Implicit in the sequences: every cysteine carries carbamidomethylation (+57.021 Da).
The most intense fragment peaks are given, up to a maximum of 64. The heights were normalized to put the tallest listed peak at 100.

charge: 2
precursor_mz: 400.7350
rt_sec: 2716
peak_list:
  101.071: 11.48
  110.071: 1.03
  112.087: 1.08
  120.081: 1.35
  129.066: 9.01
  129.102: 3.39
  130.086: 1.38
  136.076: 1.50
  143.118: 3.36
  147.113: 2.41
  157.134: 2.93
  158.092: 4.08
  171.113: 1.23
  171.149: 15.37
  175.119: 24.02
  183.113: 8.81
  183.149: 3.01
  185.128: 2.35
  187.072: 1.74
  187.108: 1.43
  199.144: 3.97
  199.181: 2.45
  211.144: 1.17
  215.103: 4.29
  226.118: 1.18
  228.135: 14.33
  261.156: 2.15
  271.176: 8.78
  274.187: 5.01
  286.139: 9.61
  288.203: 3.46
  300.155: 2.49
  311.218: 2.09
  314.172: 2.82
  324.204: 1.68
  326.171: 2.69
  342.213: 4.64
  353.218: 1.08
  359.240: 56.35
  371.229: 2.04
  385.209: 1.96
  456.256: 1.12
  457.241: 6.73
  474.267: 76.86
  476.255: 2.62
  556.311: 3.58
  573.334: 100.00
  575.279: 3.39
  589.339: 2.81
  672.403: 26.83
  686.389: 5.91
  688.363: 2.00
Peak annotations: 175.119 y_1; 288.203 y_2; 359.240 y_3; 474.267 y_4; 573.334 y_5; 672.403 y_6; 129.066 b_2; 228.135 b_3; 158.092 y_1-NH3; 271.176 y_2-NH3; 342.213 y_3-NH3; 456.256 y_4-H2O; 457.241 y_4-NH3; 556.311 y_5-NH3; 101.071 a_2; 143.118 internal AV-CO; 157.134 internal AI-CO; 171.113 internal AV; 171.149 internal VV-CO; 185.128 internal AI; 187.072 internal DA; 187.108 internal VD-CO; 199.144 internal VV; 215.103 internal VD; 286.139 internal VDA; 300.155 internal DAI; 314.172 internal VVD; 385.209 internal AVVD; 112.087 imm. R-NH3
Proposed sequence: GAVVDAIR (prob. 99%)
Modified residues: none
Calculated mass: 799.4552 Da
Precursor error: +0.3 ppm
Explained intensity: 87%
Measured neutral mass: 799.455 Da
Order not fixed by the main ion series: G1-A2

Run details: Sample details: organism: Cuerna striata; material: spermatostyles (pooled from several males); extract: SDS-PAGE gel slice, in-gel tryptic digest; fraction: gel slice 3. Peptides were generated by digestion with trypsin. These spectra were measured on Orbitrap Fusion Lumos.